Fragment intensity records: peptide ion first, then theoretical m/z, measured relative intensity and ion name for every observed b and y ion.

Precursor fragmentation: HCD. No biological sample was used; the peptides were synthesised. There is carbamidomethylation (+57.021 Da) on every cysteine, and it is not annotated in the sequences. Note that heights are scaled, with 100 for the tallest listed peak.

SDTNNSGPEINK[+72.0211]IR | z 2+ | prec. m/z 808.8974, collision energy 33
175.119,58.2 <y1>
203.066,10.3 <b2>
288.203,18.0 <y2>
304.114,10.4 <b3>
471.274,7.5 <y7^2+>
488.319,15.5 <y3>
532.200,13.5 <b5>
602.362,49.2 <y4>
715.446,22.2 <y5>
844.489,6.4 <y6>
941.541,84.4 <y7>
998.563,100.0 <y8>
1085.595,83.4 <y9>
1199.638,32.4 <y10>
1313.681,6.9 <y11>

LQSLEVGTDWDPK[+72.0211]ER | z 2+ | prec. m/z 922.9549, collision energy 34
175.119,67.0 <y1>
242.150,22.4 <b2>
304.162,9.9 <y2>
329.182,25.7 <b3>
601.330,69.2 <y4>
702.326,100.0 <y11^2+>
716.357,12.3 <y5>
902.437,13.0 <y6>
1118.511,10.1 <y8>
1175.533,35.0 <y9>
1274.601,16.1 <y10>
1603.760,9.9 <y13>

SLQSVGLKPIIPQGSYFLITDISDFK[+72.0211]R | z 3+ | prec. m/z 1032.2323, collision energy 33
175.119,22.5 <y1>
201.123,13.9 <b2>
329.182,12.0 <b3>
416.214,8.0 <b4>
515.282,11.8 <b5>
522.303,39.2 <y3>
572.304,11.8 <b6>
637.330,16.2 <y4>
685.388,10.9 <b7>
724.362,38.4 <y5>
837.446,45.3 <y6>
952.473,45.6 <y7>
1053.521,100.0 <y8>
1136.704,70.1 <b11>
1166.605,73.0 <y9>
1279.689,40.2 <y10>
1426.758,31.7 <y11>
1733.875,11.7 <y14>

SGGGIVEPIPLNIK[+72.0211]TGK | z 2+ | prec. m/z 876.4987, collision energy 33
145.061,6.4 <b2>
147.113,24.9 <y1>
202.082,6.0 <b3>
204.134,3.6 <y2>
259.104,51.9 <b4>
305.182,7.3 <y3>
372.188,46.7 <b5>
471.256,13.3 <b6>
471.785,7.5 <y8^2+>
505.298,26.1 <y4>
600.299,9.5 <b7>
618.382,7.8 <y5>
732.425,12.6 <y6>
942.562,100.0 <y8>
1152.699,86.9 <y10>
1281.741,25.0 <y11>
1380.810,23.6 <y12>